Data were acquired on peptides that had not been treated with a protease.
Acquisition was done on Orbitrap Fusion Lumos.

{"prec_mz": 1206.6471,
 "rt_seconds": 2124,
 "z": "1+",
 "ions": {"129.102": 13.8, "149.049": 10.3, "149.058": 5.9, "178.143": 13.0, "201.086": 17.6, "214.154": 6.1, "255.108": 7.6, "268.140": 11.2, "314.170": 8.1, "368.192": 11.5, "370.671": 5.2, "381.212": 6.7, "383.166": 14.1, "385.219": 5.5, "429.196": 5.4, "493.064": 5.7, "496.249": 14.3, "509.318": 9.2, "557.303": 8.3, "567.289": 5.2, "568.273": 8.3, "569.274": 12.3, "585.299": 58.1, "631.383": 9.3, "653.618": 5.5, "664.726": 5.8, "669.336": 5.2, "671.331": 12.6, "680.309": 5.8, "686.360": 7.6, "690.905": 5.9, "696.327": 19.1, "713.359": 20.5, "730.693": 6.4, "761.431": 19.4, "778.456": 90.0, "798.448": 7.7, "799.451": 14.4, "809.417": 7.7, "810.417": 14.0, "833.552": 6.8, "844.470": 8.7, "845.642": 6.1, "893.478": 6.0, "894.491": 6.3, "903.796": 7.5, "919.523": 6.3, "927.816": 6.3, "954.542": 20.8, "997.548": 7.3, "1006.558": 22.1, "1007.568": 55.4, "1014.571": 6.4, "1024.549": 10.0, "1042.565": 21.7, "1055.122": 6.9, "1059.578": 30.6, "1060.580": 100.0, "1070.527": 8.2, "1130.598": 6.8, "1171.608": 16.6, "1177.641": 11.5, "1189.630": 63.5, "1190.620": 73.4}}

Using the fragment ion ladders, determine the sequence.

The precursor, m/z 1206.6471 with charge state 1+, has neutral mass 1205.640 Da.

In the y series, reading runs from the C-terminus and begins at water plus a proton (19.018):
y 381.212: +362.194 = an unresolved gap
y 778.456: +397.244 = an unresolved gap
y 893.478: +115.022 = D
y 1006.558: +113.080 = L/I
From the last y ion to the whole peptide (MH+): 200.09 = a gap (could be A + E, in either order)

b ions in order from the N-terminus, measured from a proton (1.007):
b2 201.086: +200.079 = a gap (could be A + E, or C + P, in either order)
b3 314.170: +113.084 = L/I
b4 429.196: +115.026 = D
b5 585.299: +156.103 = R
b6 713.359: +128.060 = Q
b8 954.542: +241.183 = a gap (could be K + L/I, in either order)
Subtracting water and the last b ion from MH+: 234.09 = a gap (could be A + Y, or F + S, or H + P, in either order)

Given the precursor mass, the b ion at 713.359 and the y ion at 381.212 break bonds that are 113.08 apart: L/I
Given the precursor mass, the b ion at 954.542 and the y ion at 381.212 break bonds that are 128.10 apart: K

Together the steps give {200.079}LDRQLK{234.09}, with each open stretch written as its mass. L = Leu or Ile.

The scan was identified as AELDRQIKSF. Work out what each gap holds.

The gap of 200.079 is AE, calculated 200.080.
The gap of 234.09 is SF, calculated 234.100.
Its calculated mass is 1205.640 Da, and the precursor gives 1205.640.

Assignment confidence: secure
Assignments:
ion	m/z
b2+	201.086
b3+	314.170
y3+	381.212
int. LDR	385.219
b4+	429.196
a5+	557.303
b5-H2O+	567.289
b5-NH3+	568.273
b5+	585.299
b6-NH3+	696.327
b6+	713.359
y6-NH3+	761.431
y6+	778.456
b7-NH3+	809.417
y7+	893.478
b8+	954.542
y8+	1006.558
b9-NH3+	1024.549
parent-NH3+	1189.630